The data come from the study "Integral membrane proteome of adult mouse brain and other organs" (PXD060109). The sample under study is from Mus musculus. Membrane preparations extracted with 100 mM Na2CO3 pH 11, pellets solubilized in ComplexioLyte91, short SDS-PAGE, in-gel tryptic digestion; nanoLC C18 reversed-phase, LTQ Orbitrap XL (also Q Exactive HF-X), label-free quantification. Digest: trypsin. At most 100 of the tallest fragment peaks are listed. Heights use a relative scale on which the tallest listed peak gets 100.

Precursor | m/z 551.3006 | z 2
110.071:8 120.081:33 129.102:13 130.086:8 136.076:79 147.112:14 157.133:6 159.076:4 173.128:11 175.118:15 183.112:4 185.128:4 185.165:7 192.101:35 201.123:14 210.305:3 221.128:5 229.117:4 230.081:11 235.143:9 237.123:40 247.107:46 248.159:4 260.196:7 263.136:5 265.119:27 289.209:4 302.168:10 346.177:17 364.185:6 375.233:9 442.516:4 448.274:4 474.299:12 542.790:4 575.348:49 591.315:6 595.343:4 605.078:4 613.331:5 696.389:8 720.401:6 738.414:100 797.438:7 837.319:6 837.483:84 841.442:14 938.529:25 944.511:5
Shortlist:
1. YTVYTVISR | 99%
Modified residues: none
Calculated mass: 1100.5866 Da
Mass error: +0.0 ppm
Explained intensity: 70%
Bonds covered: 7 of 8
Source protein: Integrin alpha-D (Itgad, Q3V0T4)
Precursor neutral mass: 1100.587 Da
Residues the ladder does not order: I7-S8
Annotated peaks: [(136.076, "immonium Y"), (173.128, "internal-TV-28"), (175.118, "y1"), (183.112, "internal-TV-18"), (201.123, "internal-TV"), (235.143, "internal-VY-28"), (237.123, "a2"), (247.107, "b2-18"), (263.136, "internal-VY"), (265.119, "b2"), (346.177, "b3-18"), (364.185, "b3"), (375.233, "y3"), (474.299, "y4"), (542.790, "prec-17^2"), (575.348, "y5"), (720.401, "y6-18"), (738.414, "y6"), (837.483, "y7"), (938.529, "y8")]
Probably co-isolated: ASFTTFTVTK (2+, m/z 551.79): y1 147.112, b2 159.076, y2 248.159, y4 448.274, y5 595.343, y6 696.389, y7 797.438, y8 944.511